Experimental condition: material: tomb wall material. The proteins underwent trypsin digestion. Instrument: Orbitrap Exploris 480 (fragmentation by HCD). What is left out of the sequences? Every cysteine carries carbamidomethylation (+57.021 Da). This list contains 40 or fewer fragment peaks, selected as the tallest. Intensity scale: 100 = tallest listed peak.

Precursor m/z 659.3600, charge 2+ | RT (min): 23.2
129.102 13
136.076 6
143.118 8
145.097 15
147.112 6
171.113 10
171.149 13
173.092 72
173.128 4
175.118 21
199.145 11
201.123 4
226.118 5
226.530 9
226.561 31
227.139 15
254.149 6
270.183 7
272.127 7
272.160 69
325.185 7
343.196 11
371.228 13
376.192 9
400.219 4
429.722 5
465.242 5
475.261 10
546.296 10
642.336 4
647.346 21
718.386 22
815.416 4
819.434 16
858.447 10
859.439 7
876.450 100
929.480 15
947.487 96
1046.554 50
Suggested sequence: TAVVAGTATAVSNR, 99%
Modifications: none
Calculated monoisotopic mass: 1316.7048 Da
Share of listed intensity explained: 83%
Bond coverage: 11 of 13
Measured neutral mass: 1316.705 Da
Residues the ladder does not order: T1-A2, S12-N13
Ion assignments:
175.118  y1
376.192  y3
475.261  y4
546.296  y5
647.346  y6
718.386  y7
819.434  y8
876.450  y9
947.487  y10
1046.554  y11
173.092  b2
272.160  b3
371.228  b4
858.447  y9-H2O
429.722  y9-H2O^2
929.480  y10-H2O
465.242  y10-H2O^2
254.149  b3-H2O
145.097  a2
143.118  int AV-CO
171.113  int AV
171.149  int VV-CO
199.145  int VV
270.183  int AVV
343.196  int ATAV